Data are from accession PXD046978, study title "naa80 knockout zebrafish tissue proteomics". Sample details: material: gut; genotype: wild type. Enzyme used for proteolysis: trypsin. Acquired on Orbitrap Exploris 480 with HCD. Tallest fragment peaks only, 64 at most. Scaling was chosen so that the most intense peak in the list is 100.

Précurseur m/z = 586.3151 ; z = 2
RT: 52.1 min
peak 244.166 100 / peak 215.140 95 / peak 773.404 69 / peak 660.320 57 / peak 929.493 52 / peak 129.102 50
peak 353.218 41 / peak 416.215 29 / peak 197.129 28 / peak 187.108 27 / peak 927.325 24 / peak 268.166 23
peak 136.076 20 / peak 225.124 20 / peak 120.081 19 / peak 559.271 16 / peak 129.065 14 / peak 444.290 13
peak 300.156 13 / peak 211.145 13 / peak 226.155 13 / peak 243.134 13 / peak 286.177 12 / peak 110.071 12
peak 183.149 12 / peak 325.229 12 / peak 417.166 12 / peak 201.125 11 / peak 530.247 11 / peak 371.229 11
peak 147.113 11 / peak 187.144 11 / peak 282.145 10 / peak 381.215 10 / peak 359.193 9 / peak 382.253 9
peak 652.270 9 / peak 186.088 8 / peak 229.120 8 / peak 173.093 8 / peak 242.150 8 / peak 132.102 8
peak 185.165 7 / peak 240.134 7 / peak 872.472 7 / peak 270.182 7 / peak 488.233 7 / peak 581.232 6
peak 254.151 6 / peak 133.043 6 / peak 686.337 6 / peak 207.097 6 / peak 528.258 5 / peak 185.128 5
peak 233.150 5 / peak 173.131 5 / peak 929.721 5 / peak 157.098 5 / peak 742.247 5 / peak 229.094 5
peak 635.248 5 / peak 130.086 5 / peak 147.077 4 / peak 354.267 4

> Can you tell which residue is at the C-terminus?
That is lysine (K).

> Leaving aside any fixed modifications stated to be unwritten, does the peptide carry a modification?
None.

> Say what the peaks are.
- 147.113: y(1) +K
- 244.166: y(2) +P
- 359.193: y(3) +D
- 488.233: y(4) +E
- 559.271: y(5) +A
- 660.320: y(6) +T
- 773.404: y(7) +I
- 872.472: y(8) +V
- 929.493: y(9) +G
- 243.134: b(2) +EI
- 300.156: b(3) +G
- 129.102: y(1)-H2O
- 130.086: y(1)-NH3
- 226.155: y(2)-H2O
- 225.124: b(2)-H2O
- 282.145: b(3)-H2O
- 381.215: b(4)-H2O
- 215.140: a(2)
- 157.098: GV internal
- 173.093: TA internal
- 268.166: ITA-H2O internal
- 270.182: IGV internal
- 286.177: ITA internal
- 371.229: GVIT internal

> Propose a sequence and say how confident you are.
EIGVITAEDPK (99%)

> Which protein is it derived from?
Proteasome subunit alpha type (psma6b, Q6DGY8), residues 216 to 226.

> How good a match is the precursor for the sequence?
The calculated m/z equals 586.3139; accordingly, the error equals +2.1 ppm.

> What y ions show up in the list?
y1, y2, y3, y4, y5, y6, y7, y8 and y9.

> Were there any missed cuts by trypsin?
There are none.